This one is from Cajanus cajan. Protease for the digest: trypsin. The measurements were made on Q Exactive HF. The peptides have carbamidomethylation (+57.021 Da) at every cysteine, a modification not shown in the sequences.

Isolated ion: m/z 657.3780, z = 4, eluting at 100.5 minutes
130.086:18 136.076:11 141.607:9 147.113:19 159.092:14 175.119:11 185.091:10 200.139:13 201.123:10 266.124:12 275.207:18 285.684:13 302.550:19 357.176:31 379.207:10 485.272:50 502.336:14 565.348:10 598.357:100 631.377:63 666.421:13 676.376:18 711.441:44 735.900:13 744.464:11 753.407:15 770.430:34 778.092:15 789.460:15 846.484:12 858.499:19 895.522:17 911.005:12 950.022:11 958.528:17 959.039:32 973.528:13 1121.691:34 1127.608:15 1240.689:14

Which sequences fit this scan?
* KLQDILPSIIHQLGPDNLENLKK	0.99

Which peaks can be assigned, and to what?
130.09 y1-NH3; 147.11 y1; 185.09 PS internal; 201.12 SI internal; 266.12 HQ internal; 275.21 y2; 357.18 LQD internal; 379.21 IHQ internal; 485.27 b4; 502.34 y4; 598.36 b5; 631.38 y5; 676.38 PSIIHQ internal; 711.44 b6; 744.46 y6; 753.41 y13^2; 858.50 y7; 895.52 b8; 950.02 y17-NH3^2; 958.53 y17^2; 973.53 y8; 1121.69 b10; 1127.61 y10; 1240.69 y11

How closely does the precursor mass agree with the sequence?
Referenced to the computed m/z of 657.3786, the error is -0.9 ppm.